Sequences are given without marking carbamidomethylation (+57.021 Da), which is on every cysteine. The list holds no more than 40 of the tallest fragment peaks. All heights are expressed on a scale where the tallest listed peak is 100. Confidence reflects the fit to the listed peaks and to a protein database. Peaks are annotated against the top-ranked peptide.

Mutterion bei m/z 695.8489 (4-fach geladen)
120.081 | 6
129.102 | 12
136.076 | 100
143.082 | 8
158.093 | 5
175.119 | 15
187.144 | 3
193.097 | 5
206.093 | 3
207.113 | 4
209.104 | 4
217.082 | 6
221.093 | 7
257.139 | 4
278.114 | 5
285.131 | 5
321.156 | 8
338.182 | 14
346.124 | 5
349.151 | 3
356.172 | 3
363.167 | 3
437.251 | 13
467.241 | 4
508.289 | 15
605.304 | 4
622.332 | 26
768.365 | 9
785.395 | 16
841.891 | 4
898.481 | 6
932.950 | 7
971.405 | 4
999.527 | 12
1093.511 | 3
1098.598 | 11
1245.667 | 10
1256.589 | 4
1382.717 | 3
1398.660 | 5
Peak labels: y1 +R 175.119, y2 +Y 338.182, y3 +V 437.251, y4 +A 508.289, y5 +N 622.332, y6 +Y 785.395, y7 +I 898.481, y8 +T 999.527, y9 +V 1098.598, y10 +F 1245.667, y11 +H 1382.717, b2 +AA 143.082, b4 +YG 363.167, b9 971.405, b14 1398.660, b15++ +H 768.365, b16++ +F 841.891, y1-NH3 158.093, y2-NH3 321.156, y5-NH3 605.304, b18-H2O++ 932.950, YG-CO internal 193.097, AH internal 209.104, YG internal 221.093, YN internal 278.114, YNA internal 349.151, AHF internal 356.172, imm F 120.081, imm Y 136.076
Assignment: AAYGYSDKDAATLAHFVTIYNAVYR
Estimated confidence: 99%
Matched intensity: 86%; Protein's organism: Treponema denticola; Neutral mass: 2779.366 Da

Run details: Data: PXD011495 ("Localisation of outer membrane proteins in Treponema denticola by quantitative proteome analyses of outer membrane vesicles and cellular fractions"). Taxonomy: Treponema denticola ATCC 35405. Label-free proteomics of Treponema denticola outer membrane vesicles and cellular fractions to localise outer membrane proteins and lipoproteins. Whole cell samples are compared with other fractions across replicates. Experimental condition: strain: ATCC 35405. The digest was prepared with trypsin. Instrument used: Q Exactive. Fragmentation used: HCD.